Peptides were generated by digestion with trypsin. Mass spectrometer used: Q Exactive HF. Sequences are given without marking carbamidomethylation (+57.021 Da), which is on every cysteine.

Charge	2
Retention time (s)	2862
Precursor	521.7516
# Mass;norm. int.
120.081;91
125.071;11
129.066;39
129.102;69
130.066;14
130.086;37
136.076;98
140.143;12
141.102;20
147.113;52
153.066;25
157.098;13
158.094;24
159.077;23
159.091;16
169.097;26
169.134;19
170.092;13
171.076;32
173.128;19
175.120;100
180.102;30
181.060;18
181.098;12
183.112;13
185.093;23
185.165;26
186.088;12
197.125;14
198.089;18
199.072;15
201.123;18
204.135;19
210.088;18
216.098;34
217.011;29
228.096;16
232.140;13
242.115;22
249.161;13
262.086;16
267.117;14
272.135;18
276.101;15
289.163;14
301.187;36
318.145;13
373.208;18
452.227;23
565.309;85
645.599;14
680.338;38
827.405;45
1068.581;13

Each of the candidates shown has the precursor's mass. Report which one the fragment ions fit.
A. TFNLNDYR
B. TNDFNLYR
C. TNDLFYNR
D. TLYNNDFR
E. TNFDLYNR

Best fit: E
Matching b and y ions: 2 for A, 4 for B, 5 for C, 1 for D and 7 for E.

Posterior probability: 99%
Labelled peaks:
120.081: F immonium
136.076: Y immonium
158.094: y_1-NH3
175.120: y_1
198.089: b_2-H2O
199.072: b_2-NH3
216.098: b_2
272.135: y_2-NH3
289.163: y_2
452.227: y_3
565.309: y_4
680.338: y_5
827.405: y_6